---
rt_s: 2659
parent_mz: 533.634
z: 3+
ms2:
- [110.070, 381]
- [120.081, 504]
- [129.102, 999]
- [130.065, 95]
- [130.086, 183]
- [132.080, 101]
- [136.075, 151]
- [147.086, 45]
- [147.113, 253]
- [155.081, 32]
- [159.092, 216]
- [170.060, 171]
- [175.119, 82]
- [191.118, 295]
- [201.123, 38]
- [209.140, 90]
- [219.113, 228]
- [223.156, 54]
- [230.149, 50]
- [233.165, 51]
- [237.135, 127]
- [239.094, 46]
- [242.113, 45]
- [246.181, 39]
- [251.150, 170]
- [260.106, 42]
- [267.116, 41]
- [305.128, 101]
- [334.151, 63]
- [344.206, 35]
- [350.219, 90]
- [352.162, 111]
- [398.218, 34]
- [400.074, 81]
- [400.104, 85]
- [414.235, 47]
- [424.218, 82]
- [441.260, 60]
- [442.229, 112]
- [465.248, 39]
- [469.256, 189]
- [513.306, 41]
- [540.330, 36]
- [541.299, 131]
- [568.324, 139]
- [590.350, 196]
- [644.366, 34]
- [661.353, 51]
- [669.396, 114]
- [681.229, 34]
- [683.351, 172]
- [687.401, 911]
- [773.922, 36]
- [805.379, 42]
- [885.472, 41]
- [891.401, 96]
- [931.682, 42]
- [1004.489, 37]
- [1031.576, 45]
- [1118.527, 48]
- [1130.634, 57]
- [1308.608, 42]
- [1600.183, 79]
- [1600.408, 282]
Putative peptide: AFLHVDTKPGSSLVK - confident
Modified residues: none; Calculated monoisotopic mass: 1597.8828 Da; Backbone bonds with an ion: 8 of 14; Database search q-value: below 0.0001; Protein: Putative universal stress protein (G4VIW9); Organism: Schistosoma mansoni; Observed mass: 1597.880 Da; Residues the ladder does not order: A1-F2, L3-H4, T7-K8, G10-L13
Labelled peaks: {"110.07": "Imm-H", "120.08": "Imm-F", "129.10": "y1-H2O", "130.09": "y1-NH3", "147.11": "y1", "155.08": "int PG", "191.12": "a2", "201.12": "int SL", "209.14": "int HV-CO", "219.11": "b2", "223.16": "int LH-CO", "230.15": "int TK", "237.14": "int HV", "242.11": "int PGS", "246.18": "y2", "251.15": "int LH", "344.21": "y7(2+)", "350.22": "int LHV", "352.16": "int HVD", "398.22": "int FLH", "441.26": "a4", "442.23": "int DTKP", "465.25": "int LHVD", "469.26": "b4", "540.33": "a5", "541.30": "int PGSSLV", "568.32": "b5", "590.35": "y6", "669.40": "y7-H2O", "683.35": "b6", "687.40": "y7", "1031.58": "y10", "1130.63": "y11"}

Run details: Sample origin: Schistosoma mansoni. The proteins were cleaved with trypsin. Acquisition was done on Q Exactive HF.